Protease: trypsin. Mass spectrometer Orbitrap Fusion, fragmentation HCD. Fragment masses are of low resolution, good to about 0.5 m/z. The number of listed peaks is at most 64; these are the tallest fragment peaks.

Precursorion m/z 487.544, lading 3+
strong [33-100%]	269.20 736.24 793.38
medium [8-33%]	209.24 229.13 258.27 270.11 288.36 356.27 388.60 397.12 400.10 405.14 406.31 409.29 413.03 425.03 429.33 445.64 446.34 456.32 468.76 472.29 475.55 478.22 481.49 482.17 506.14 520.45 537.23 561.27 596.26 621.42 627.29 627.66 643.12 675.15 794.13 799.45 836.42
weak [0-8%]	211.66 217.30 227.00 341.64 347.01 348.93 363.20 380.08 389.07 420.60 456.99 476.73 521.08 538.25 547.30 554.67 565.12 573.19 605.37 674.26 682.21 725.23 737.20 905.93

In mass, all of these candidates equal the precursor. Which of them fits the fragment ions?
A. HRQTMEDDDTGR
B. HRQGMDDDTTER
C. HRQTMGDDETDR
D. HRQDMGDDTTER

The answer is D, HRQDMGDDTTER. b and y ions matched: 3 for A, 10 for B, 3 for C and 14 for D.

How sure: 0.99
Interpreted peaks:
211.66	b3++
269.20	b4++
363.20	b6++
397.12	y7++
405.14	y3
420.60	b7++
478.22	b8++
506.14	y4
537.23	b4
538.25	b4 iso1
621.42	y5
725.23	b6
736.24	y6
737.20	y6 iso1
793.38	y7